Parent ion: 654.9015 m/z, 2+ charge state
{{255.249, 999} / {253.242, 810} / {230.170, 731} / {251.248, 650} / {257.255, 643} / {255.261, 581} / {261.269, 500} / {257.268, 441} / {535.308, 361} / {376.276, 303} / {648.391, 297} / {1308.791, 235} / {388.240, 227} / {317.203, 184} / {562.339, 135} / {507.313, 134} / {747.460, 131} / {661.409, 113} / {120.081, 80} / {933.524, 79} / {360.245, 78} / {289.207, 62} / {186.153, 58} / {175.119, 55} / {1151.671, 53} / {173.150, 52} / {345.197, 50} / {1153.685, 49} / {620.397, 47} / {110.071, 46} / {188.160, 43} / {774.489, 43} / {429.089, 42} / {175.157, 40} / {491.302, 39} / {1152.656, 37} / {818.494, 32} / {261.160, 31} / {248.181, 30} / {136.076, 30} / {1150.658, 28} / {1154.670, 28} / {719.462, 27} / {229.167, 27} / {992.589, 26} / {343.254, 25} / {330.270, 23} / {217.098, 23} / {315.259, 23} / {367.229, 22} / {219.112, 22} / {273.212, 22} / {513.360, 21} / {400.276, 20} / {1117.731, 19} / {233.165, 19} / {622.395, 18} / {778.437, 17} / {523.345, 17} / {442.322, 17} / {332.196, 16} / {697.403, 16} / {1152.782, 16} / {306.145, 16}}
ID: (tmt)-SAFLVADK(tmt)
Assignment confidence: near certain
Could also be: none in contention
Theoretical neutral mass: 1307.7855 Da; Precursor mass error: +2.3 ppm; Intensity explained: 37%; Bond coverage: 7 of 7; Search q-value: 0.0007; Specificity: one end was not made by the enzyme
Peak labels: 120.08 = F immonium | 230.17 = tag ion | 289.21 = a1 | 317.20 = b1 | 332.20 = int(AFL) | 360.25 = a2 | 376.28 = y1 | 388.24 = b2 | 491.30 = y2 | 507.31 = a3 | 535.31 = b3 | 562.34 = y3 | 620.40 = a4 | 648.39 = b4 | 661.41 = y4 | 719.46 = a5 | 747.46 = b5 | 774.49 = y5 | 818.49 = b6 | 933.52 = b7 | 992.59 = y7 | 1308.79 = precursor

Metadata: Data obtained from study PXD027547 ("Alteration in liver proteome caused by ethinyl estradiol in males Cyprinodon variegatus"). The sample is from Cyprinodon variegatus. Recorded for this sample: run type: fraction series; material: liver; sex: male; TMT mix: 5 ethinyl estradiol 100 ng/L pools and 5 solvent control (DMSO) pools; time: 7 days exposure. Enzyme: trypsin. Acquired on LTQ Orbitrap Elite.